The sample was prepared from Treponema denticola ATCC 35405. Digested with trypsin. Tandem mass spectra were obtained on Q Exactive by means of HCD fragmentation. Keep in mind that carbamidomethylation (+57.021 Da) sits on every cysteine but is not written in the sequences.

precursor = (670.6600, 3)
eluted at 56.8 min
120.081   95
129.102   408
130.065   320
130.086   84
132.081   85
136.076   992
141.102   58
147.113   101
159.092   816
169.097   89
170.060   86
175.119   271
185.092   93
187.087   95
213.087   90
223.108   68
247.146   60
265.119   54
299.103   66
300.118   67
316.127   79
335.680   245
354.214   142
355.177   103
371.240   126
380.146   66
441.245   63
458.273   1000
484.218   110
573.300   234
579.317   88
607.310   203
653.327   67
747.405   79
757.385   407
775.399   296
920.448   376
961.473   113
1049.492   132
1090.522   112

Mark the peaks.
y1+ +R: 175.119
y3+ +PV: 371.240
y4+ +S: 458.273
y5+ +D: 573.300
y6++ +P: 335.680
y7+ +S: 757.385
y8+ +Y: 920.448
y9+ +E: 1049.492
b5+: 607.310
b7+ +PA: 775.399
b8+ +W: 961.473
b9+ +E: 1090.522
y3-NH3+: 354.214
y4-NH3+: 441.245
y6-NH3+: 653.327
a5+: 579.317
a7+: 747.405
internal-PA-CO: 141.102
internal-PA: 169.097
internal-SP: 185.092
internal-PD: 213.087
internal-SPD: 300.118
internal-PAW: 355.177
internal-SEY: 380.146
internal-PAWE: 484.218
immonium Y: 136.076
immonium W: 159.092

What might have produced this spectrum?
KVSEYPAWEYSPDSPVR
Chance of being right: 99%

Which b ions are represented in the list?
b5, b7, b8 and b9.

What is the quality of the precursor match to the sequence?
Taking 670.6583 as the calculated m/z, the error equals +2.5 ppm.

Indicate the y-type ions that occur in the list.
y1, y3, y4, y5, y6, y7, y8 and y9.